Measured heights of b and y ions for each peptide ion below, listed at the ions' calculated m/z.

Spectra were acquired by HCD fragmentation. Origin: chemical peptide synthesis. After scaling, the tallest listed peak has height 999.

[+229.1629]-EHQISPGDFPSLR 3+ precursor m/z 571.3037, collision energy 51
175.119 250 y1
248.639 140 b2++
288.203 40 y2
312.669 120 b3++
359.213 999 b1
375.235 30 y3
472.288 140 y4
496.272 689 b2
619.356 280 y5
624.330 140 b3
734.383 20 y6
791.405 40 y7
888.457 30 y8

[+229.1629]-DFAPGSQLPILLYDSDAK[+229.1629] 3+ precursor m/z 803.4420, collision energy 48
345.197 270 b1
376.276 170 y1
447.313 360 y2
492.266 410 b2
563.303 999 b3
649.372 130 y4
660.355 30 b4
717.377 150 b5
764.399 70 y5
804.409 180 b6
927.462 80 y6
932.468 280 b7
1040.546 20 y7
1045.552 80 b8

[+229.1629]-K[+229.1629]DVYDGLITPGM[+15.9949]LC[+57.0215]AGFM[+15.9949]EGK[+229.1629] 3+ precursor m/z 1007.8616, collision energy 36
351.731 190 b2++
355.191 20 y4++
376.276 150 y1
401.265 50 b3++
433.297 290 y2
482.797 40 b4++
492.755 10 y7++
540.310 589 b5++
562.340 190 y3
568.821 599 b6++
587.428 70 b1
625.363 999 b7++
681.905 500 b8++
702.455 140 b2
709.375 110 y4
732.429 290 b9++
779.867 120 y12++
801.523 70 b3
809.466 70 b11++
830.391 30 y13++
856.444 60 y5
882.984 20 b12++
913.465 220 y6
939.526 20 b13++
964.587 50 b4
984.502 160 y7
1079.614 350 b5
1136.635 180 b6
1144.533 180 y8
1249.719 400 b7
1257.617 60 y9
1362.803 250 b8
1463.851 160 b9
1558.727 40 y12